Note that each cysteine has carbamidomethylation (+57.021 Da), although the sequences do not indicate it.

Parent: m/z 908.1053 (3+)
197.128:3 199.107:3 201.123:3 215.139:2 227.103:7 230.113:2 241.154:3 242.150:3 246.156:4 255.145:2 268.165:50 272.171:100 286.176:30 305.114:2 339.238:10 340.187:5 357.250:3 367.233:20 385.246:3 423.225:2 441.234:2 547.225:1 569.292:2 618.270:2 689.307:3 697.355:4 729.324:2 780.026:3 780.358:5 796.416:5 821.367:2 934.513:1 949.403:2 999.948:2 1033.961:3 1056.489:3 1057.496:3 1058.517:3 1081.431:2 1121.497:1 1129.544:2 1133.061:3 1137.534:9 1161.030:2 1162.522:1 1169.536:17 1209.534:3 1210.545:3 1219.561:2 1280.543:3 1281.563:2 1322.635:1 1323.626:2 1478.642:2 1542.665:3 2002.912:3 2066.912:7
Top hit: ALTVPELTQQVFDAKNMM[Oxidation]AACDPR (55%); else ALTVPELTQQVFDAKNM[Oxidation]MAACDPR (45%)
Same sequence; the site is what is uncertain.
Protein: Tubulin beta chain (TUBB, P07437)
Residues: 283-306
Protein's organism: Homo sapiens
Observed mass: 2721.294 Da
Identified fragments (first sequence): 197.128 [int VP]; 199.107 [int PE-CO]; 201.123 [int TV]; 215.139 [int LT]; 227.103 [int PE]; 230.113 [int TQ]; 255.145 [y2-NH3]; 268.165 [b3-H2O]; 272.171 [y2]; 286.176 [b3]; 340.187 [int PEL]; 357.250 [a4]; 367.233 [b4-H2O]; 385.246 [b4]; 441.234 [int PELT]; 547.225 [y4]; 569.292 [int PELTQ]; 618.270 [y5]; 689.307 [y6]; 697.355 [int PELTQQ]; 821.367 [y14++]; 949.403 [y16++]; 999.948 [y17++]; 1056.489 [y18++]; 1081.431 [y9]; 1137.534 [y20-CH4SO++]; 1161.030 [y20-NH3++]; 1169.536 [y20++]; 1209.534 [y10]; 1210.545 [y21-NH3++]; 1280.543 [y11]; 1542.665 [y13]

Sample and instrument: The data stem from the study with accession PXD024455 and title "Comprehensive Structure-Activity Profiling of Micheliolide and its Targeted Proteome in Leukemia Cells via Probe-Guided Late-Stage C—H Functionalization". Species sampled: Homo sapiens. Sample conditions: strain: M9-ENL1; material: cell lysate; extract: neutravidin pull-down with biotinylated micheliolide probe. The protease used was trypsin. Fragmentation was carried out by HCD, with Q Exactive Plus as the instrument.